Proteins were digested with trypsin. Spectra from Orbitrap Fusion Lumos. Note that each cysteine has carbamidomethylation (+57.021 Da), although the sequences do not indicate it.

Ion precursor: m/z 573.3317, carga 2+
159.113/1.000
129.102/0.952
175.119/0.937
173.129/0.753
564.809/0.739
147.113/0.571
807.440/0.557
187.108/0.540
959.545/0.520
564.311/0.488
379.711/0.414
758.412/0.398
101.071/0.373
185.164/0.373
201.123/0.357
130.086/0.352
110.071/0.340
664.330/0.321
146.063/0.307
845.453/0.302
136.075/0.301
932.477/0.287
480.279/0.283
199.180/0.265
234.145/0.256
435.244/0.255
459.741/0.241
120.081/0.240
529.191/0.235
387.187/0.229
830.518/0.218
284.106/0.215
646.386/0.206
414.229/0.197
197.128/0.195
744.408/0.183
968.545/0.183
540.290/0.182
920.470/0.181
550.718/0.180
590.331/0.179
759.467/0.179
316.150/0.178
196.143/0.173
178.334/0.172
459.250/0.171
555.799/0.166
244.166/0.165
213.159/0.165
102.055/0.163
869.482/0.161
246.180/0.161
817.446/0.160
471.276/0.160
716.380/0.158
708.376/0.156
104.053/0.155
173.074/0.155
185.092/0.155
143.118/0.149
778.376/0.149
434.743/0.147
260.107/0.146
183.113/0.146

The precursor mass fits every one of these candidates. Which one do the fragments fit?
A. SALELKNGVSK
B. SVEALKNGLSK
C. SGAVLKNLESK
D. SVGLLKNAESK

SVEALKNGLSK, listed as B. Match counts for b and y ions: 2 for A, 10 for B, 2 for C and 5 for D.

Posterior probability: 99%
Explained peaks: 102.055 = immonium E | 129.102 = y_1-H2O | 130.086 = y_1-NH3 | 147.113 = y_1 | 159.113 = a_2 | 187.108 = b_2 | 234.145 = y_2 | 316.150 = b_3 | 387.187 = b_4 | 471.276 = y_9-H2O++ | 480.279 = y_9++ | 564.809 = parent-NH3++ | 646.386 = y_6 | 759.467 = y_7 | 830.518 = y_8 | 959.545 = y_9